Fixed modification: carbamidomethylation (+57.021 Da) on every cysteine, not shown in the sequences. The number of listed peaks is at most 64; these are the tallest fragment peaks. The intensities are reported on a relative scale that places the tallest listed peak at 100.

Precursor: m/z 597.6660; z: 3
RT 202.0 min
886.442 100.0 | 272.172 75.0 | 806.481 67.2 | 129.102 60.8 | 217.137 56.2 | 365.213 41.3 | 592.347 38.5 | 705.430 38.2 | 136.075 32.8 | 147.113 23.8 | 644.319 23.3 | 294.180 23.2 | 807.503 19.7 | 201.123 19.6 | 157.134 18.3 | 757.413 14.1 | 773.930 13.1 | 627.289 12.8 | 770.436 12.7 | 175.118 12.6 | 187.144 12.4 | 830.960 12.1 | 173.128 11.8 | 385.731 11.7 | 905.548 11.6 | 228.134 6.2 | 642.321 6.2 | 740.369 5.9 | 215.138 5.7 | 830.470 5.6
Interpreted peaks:
m/z 147.113: y1 +K
m/z 294.180: y2 +F
m/z 365.213: y3 +A
m/z 592.347: y5 +NL
m/z 705.430: y6 +L
m/z 806.481: y7 +T
m/z 905.548: y8 +V
m/z 773.930: y13++
m/z 830.470: y14++ +L
m/z 644.319: b5
m/z 757.413: b6 +L
m/z 886.442: b7 +E
m/z 129.102: y1-H2O
m/z 627.289: b5-NH3
m/z 740.369: b6-NH3
m/z 217.137: a2
m/z 173.128: int(VT-CO)
m/z 187.144: int(TL-CO)
m/z 201.123: int(VT)
m/z 215.138: int(TL)
m/z 228.134: int(LN)
Leading candidate: MLNRELEVTLNLAFK, probability 0.99
Mods: none
Elemental formula: C80H135N21O23S
Calculated mass: 1789.9760 Da
Precursor error: +0.1 ppm
Intensity explained: 75%
Bonds covered: 11 of 14
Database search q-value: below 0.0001
Source protein: ATP-dependent serine protease (clpA, Q88FS5)
Protein's organism: Pseudomonas putida

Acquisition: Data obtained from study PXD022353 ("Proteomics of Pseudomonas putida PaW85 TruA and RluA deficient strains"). The sample under study is from Pseudomonas putida KT2440. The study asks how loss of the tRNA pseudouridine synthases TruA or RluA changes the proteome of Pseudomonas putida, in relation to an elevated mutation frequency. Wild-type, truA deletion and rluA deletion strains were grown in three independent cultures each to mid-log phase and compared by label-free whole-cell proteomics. Sample conditions: strain: PaW85 (KT2440 isogenic); material: whole cells; genotype: wild type; medium: M9 glucose + casamino acids; time: mid-log phase. The digesting enzyme was trypsin. Analysis was carried out on LTQ Orbitrap XL.